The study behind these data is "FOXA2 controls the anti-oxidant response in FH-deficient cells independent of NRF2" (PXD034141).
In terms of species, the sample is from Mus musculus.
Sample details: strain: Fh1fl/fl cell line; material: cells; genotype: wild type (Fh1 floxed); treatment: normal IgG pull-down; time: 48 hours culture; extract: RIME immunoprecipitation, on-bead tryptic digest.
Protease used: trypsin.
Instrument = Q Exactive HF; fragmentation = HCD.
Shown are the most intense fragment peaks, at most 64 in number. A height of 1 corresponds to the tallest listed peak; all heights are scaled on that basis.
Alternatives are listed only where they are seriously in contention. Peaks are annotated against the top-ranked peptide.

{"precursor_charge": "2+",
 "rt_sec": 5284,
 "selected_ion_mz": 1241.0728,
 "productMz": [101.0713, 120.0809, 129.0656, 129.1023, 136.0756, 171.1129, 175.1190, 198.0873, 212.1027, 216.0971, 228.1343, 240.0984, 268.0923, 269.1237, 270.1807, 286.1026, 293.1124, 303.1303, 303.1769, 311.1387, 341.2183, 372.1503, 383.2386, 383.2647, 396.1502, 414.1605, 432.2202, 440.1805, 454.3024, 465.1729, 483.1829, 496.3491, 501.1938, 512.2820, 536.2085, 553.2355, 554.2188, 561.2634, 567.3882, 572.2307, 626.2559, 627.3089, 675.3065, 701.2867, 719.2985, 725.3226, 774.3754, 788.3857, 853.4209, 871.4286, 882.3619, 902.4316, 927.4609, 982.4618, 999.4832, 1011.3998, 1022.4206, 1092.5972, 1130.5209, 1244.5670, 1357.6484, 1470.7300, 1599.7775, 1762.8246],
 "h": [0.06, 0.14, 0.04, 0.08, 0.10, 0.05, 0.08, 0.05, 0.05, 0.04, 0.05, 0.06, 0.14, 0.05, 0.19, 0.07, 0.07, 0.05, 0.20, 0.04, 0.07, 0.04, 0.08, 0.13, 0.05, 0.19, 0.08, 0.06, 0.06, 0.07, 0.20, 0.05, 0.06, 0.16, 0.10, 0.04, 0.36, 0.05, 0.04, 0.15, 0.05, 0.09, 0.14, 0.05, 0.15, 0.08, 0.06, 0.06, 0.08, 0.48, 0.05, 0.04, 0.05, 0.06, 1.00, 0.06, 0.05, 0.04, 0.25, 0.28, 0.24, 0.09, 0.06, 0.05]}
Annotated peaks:
- y1 +R, 175.12
- y2 +Q, 303.18
- y3 +E, 432.22
- y4 +E, 561.26
- y5 +N, 675.31
- y6 +L, 788.39
- y7 +N, 902.43
- y8 +P, 999.48
- y9 +M, 1130.52
- y10 +N, 1244.57
- y11 +L, 1357.65
- y12 +I, 1470.73
- y13 +E, 1599.78
- y14 +Y, 1762.82
- b2 +[Acetyl]-DQ, 286.10
- b3 +Q, 414.16
- b4 +S, 501.19
- b5 +A, 572.23
- b6 +F, 719.30
- b7 +Y, 882.36
- b8 +E, 1011.40
- y8-17, 982.46
- b2-18, 268.09
- b3-18, 396.15
- b4-18, 483.18
- b5-18, 554.22
- b6-18, 701.29
- int. QS-18, 198.09
- int. PN, 212.10
- int. QS, 216.10
- int. LN, 228.13
- int. YE, 293.11
- int. FY, 311.14
- int. ILN, 341.22
- int. FYE, 440.18
- Q immonium, 101.07
- F immonium, 120.08
- Y immonium, 136.08
Interpretation: [Acetyl]-DQQSAFYEILNMPNLNEEQR (confidence 90%)
Formula: C106H161N29O38S; Error: +1.3 ppm; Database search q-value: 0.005; Protein: Immunoglobulin G-binding protein A (spa, P38507); Residues: 103-122; Neutral mass: 2480.131 Da